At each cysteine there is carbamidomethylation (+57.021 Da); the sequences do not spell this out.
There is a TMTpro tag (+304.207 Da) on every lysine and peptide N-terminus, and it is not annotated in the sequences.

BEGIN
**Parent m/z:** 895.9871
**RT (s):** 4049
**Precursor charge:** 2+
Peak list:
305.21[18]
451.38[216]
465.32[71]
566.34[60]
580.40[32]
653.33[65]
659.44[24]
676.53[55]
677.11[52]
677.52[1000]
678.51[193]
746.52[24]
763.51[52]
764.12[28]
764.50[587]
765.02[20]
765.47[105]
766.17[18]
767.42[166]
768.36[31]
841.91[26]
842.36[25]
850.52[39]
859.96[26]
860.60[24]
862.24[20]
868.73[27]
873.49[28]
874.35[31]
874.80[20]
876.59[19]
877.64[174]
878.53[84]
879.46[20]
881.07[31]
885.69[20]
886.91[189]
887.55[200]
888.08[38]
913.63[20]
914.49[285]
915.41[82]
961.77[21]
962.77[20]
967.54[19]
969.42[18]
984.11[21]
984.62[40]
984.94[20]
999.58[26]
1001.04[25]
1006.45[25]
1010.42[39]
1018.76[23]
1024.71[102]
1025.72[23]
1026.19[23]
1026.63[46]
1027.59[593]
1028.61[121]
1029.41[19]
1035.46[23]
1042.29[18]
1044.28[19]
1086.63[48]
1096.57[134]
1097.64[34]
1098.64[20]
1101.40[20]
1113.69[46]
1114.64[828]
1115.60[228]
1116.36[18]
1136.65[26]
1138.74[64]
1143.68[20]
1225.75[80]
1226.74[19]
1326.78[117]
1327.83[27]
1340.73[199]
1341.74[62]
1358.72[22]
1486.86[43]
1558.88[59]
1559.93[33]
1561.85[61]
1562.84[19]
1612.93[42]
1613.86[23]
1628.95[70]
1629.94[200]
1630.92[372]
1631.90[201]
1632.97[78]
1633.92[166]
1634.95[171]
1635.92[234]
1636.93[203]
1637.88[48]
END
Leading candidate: CTSNFLSPEK
Reliability: 0.99
Elemental formula: C66[13C]14H129N15[15N]4O24S
Monoisotopic mass: 1789.9530 Da
Error: +3.7 ppm
Cleavages seen: 9 of 9
Observed mass: 1789.960 Da
What each peak is: [(451.38, "y1"), (580.40, "y2"), (677.52, "y3"), (764.50, "y4"), (877.64, "y5"), (1024.71, "y6"), (1138.74, "y7"), (1225.75, "y8"), (1326.78, "y9"), (465.32, "b1"), (566.34, "b2"), (653.33, "b3"), (767.42, "b4"), (914.49, "b5"), (1027.59, "b6"), (1114.64, "b7"), (1340.73, "b9"), (659.44, "y3-18"), (746.52, "y4-18"), (860.60, "y5-17"), (1096.57, "b7-18"), (999.58, "a6"), (1086.63, "a7"), (886.91, "parent-18(2+)"), (678.51, "y3 13C"), (768.36, "b4 13C"), (878.53, "y5 13C"), (915.41, "b5 13C"), (1025.72, "y6 13C"), (1028.61, "b6 13C"), (1115.60, "b7 13C"), (1226.74, "y8 13C"), (1327.83, "y9 13C"), (1341.74, "b9 13C")]

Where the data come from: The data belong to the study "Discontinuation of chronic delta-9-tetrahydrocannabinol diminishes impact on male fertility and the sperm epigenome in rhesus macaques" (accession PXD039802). Organism of origin: Macaca mulatta. Recorded for this sample: run type: fraction series; material: seminal fluid; mixed conditions: pre-THC, moderate THC, heavy THC and post-discontinuation samples plus pooled reference. Digestion of the proteins employed trypsin. MS used: Orbitrap Fusion. Fragment tolerance: 0.5 m/z.